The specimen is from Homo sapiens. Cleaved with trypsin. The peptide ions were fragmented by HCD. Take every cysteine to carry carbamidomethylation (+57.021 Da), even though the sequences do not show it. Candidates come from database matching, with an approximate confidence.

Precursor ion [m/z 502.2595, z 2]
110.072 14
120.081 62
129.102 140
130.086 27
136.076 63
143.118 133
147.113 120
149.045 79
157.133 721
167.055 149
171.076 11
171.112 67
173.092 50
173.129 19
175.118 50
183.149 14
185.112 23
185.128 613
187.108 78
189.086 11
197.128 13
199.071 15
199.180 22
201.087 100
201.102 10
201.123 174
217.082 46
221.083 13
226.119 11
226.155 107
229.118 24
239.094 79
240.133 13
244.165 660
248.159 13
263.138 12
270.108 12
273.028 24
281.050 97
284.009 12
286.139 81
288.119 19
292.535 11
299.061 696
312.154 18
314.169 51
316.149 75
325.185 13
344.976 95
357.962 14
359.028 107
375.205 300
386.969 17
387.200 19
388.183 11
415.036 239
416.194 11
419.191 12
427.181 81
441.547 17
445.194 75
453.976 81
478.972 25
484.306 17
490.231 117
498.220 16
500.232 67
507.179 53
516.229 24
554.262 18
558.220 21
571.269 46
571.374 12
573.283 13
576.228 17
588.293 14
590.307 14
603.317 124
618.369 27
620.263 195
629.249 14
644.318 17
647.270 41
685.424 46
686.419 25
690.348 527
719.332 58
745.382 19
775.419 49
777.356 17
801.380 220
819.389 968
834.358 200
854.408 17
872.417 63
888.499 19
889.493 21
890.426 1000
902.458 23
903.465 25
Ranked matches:
1. IAESLDMPK (0.99)
Monoisotopic mass: 1002.5056 Da
Matched intensity: 63%
Cleavages seen: 8 of 8
Source protein: Melanoma-associated antigen E2 (MAGEE2, Q8TD90)
Neutral mass: 1002.504 Da
Residues whose order the peaks leave open: none
Peak assignments: [(890.426, "y8"), (819.389, "y7"), (157.133, "a2"), (244.165, "y2"), (185.128, "b2"), (690.348, "y6"), (375.205, "y3"), (801.380, "y7-H2O"), (201.123, "int. SL"), (129.102, "y1-H2O"), (603.317, "y5"), (147.113, "y1"), (490.231, "y4"), (226.155, "y2-H2O"), (201.087, "int. AE"), (445.194, "int. ESLD"), (316.149, "int. SLD"), (872.417, "y8-H2O"), (314.169, "b3"), (173.092, "int. AE-CO"), (217.082, "int. ES"), (130.086, "y1-NH3"), (229.118, "int. LD"), (288.119, "int. AES"), (173.129, "int. SL-CO"), (199.071, "int. ES-H2O"), (270.108, "int. AES-H2O"), (189.086, "int. ES-CO")]